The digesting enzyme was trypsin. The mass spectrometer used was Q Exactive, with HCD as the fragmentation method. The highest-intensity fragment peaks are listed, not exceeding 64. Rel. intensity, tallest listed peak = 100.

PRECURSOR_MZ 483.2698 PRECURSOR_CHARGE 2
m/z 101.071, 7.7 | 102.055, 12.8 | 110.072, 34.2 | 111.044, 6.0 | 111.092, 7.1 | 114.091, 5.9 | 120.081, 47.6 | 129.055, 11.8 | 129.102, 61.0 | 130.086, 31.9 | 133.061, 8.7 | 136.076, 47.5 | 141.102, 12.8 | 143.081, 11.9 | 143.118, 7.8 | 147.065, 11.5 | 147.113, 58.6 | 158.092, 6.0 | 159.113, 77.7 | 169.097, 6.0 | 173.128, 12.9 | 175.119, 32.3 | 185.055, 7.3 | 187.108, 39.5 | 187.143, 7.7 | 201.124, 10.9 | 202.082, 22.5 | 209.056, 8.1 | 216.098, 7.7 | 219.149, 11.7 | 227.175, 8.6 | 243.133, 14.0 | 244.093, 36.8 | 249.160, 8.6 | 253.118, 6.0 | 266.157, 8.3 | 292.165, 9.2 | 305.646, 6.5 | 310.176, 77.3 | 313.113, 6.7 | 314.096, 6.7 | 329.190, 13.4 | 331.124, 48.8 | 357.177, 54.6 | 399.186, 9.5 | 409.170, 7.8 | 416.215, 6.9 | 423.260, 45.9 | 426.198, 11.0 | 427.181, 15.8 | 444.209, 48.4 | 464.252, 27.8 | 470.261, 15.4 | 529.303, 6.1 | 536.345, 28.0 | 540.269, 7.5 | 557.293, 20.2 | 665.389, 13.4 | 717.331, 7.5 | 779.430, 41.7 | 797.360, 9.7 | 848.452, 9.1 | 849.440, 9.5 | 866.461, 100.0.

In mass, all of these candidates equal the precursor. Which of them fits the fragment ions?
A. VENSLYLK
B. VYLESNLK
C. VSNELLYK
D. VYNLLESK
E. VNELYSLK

VSNELLYK, labeled C. Matched ions (b and y): 4 for A, 2 for B, 8 for C, 2 for D and 2 for E.

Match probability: 99%
Peak labels: [(102.055, "imm E"), (129.102, "y1-H2O"), (130.086, "y1-NH3"), (136.076, "imm Y"), (147.113, "y1"), (159.113, "a2"), (169.097, "b2-H2O"), (187.108, "b2"), (202.082, "internal SN"), (216.098, "internal NE-CO"), (227.175, "internal LL"), (243.133, "internal EL"), (244.093, "internal NE"), (292.165, "y2-H2O"), (310.176, "y2"), (313.113, "internal SNE-H2O"), (331.124, "internal SNE"), (357.177, "internal NEL"), (423.260, "y3"), (444.209, "internal SNEL"), (470.261, "internal NELL"), (536.345, "y4"), (665.389, "y5"), (779.430, "y6"), (848.452, "y7-H2O"), (849.440, "y7-NH3"), (866.461, "y7")]